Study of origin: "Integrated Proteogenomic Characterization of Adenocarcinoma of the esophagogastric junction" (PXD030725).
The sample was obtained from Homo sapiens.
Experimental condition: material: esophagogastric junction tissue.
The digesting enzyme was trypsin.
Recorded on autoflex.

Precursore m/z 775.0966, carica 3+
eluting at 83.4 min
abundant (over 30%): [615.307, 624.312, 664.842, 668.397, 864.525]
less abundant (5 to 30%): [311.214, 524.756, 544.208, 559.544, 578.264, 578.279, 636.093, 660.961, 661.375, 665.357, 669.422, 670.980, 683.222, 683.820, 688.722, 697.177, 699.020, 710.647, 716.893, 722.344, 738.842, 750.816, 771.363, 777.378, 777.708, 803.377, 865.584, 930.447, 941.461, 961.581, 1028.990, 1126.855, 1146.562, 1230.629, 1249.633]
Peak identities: y6 at 668.397, y8 +PV at 864.525, b6 at 803.377, b9 +MIV at 1146.562, b10++ +T at 624.312, b10-H2O++ at 615.307, b11-H2O++ at 664.842
Potential peptides:
- YARPEWMIVTVLPVPPLSVR 0.70
Observed mass: 2322.268 Da